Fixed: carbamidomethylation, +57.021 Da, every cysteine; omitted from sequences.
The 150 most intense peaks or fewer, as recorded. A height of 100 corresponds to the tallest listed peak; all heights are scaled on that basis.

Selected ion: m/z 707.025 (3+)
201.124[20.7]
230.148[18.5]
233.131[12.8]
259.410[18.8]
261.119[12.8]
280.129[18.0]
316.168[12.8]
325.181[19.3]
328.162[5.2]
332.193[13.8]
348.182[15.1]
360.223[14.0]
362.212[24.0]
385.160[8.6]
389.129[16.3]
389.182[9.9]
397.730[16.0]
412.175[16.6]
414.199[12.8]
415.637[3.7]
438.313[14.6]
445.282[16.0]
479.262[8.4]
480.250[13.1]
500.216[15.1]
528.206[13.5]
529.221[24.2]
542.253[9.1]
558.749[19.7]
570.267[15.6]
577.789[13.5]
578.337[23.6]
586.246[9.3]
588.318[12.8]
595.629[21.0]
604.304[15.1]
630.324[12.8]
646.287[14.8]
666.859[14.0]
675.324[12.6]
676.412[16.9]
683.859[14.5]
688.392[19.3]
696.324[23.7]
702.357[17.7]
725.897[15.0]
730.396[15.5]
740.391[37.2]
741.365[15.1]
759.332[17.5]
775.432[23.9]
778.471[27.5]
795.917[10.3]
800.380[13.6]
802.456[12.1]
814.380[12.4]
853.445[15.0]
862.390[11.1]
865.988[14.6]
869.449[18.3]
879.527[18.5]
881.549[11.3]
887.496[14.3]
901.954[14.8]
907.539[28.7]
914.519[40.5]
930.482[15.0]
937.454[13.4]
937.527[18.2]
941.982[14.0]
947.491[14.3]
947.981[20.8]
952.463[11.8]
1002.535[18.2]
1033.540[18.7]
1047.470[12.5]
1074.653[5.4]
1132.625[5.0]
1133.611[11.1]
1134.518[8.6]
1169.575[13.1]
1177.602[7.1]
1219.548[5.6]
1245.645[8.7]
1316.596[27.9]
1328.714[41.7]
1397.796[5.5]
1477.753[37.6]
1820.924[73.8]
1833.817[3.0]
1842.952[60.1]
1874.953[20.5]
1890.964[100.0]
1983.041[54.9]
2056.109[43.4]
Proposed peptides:
- DLANDIMTLMSHTKPYIR (prob. 90%)
Modified residues: none; Calculated monoisotopic mass: 2118.0602 Da; Share of listed intensity explained: 21%; Bond coverage: 7 of 17; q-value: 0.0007; Protein's organism: Mus musculus; Residues the ladder does not order: A3-N4, M7-S11, H12-T13, K14-R18
Peak identities: y5+ 676.41; y7+ 914.52; y12+ 1477.75; y13++ 795.92; y14++ 853.45; y16+ 1890.96; y17++ 1002.54; b4+ 414.20; b5+ 529.22; y11-H2O+ 1328.71; y15-NH3++ 901.95; y16-NH3++ 937.45; a2+ 201.12

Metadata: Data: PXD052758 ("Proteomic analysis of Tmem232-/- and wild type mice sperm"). The sample material stems from Mus musculus. Experimental condition: material: sperm from caudal epididymis; time: 8 weeks old; multiplexed genotypes: Tmem232 knockout and wild type. Protein cleavage by trypsin. Data were collected on timsTOF Pro. Peaks come from MaxQuant's processed lists, in which most multiply charged fragments are given as 1+.